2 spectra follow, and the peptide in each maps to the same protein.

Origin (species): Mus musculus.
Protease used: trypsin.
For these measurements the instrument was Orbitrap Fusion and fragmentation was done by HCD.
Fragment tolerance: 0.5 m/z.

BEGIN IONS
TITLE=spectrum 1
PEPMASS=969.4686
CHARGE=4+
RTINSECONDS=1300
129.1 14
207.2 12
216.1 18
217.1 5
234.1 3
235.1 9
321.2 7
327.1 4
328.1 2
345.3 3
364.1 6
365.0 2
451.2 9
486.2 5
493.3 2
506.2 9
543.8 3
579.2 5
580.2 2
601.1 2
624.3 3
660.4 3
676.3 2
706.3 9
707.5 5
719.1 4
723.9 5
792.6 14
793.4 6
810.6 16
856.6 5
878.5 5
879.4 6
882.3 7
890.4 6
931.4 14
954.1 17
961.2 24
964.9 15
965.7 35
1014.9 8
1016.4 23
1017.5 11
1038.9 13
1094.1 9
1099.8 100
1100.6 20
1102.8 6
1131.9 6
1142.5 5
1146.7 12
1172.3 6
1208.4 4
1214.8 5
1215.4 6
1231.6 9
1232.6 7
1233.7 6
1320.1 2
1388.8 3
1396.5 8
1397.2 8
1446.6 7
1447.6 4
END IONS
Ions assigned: 234.1: y2; 321.2: y3; 1016.4: y9; 1231.6: y11; 890.4: y16^2; 1038.9: y19^2; 1396.5: y26^2; 931.4: y26^3; 1099.8: y31^3; 235.1: b2; 364.1: b3; 451.2: b4; 579.2: b5; 676.3: b6; 486.2: b9^2; 954.1: b27^3; 129.1: y1-H2O; 216.1: y2-H2O; 207.2: a2; 792.6: b15^2 or y14^2; 810.6: y22^3 or b23^3; 1094.1: y20-H2O^2 or y31-NH3^3; 1146.7: y21^2 or b22^2; 964.9: parent-H2O^4; 365.0: b3 M+1; 580.2: b5 M+1; 1017.5: y9 M+1; 1232.6: y11 M+1
Peptide: SFESKPSAHLPAGHHSEPAKPVHSQSQPNFSSYSSK
Confidence: confident

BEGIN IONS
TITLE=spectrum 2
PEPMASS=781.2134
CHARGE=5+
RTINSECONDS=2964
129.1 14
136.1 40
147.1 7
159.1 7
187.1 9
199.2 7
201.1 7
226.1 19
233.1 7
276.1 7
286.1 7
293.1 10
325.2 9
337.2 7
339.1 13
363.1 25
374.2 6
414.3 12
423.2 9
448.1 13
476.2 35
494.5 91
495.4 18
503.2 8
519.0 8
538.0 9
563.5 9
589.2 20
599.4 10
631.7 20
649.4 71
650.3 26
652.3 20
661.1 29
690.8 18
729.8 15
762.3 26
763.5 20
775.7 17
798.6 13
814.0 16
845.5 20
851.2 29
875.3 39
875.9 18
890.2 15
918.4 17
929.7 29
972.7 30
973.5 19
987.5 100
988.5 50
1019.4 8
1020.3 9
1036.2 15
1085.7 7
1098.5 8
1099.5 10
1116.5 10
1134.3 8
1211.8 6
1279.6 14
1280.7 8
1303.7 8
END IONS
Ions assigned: 147.1: y1; 276.1: y2; 649.4: y5; 325.2: y5^2; 762.3: y6; 987.5: y8; 494.5: y8^2; 1116.5: y9; 1279.6: y10; 226.1: b2; 363.1: b3; 476.2: b4; 589.2: b5; 845.5: b7; 423.2: b7^2; 661.1: b12^2; 814.0: b22^3; 875.3: b24^3; 929.7: b25^3; 972.7: b26^3; 129.1: y1-H2O; 448.1: a4; 1099.5: y9-NH3 or y29-H2O^3; 136.1: Imm-Y; 650.3: y5 M+1; 988.5: y8 M+1; 1280.7: y10 M+1
Peptide: (-17.03)-QNHILKQPALGHPGQRPDKEPNLAYEPQLPYIEK
Confidence: confident

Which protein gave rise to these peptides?
Tight junction protein 1 (Tjp1, P39447).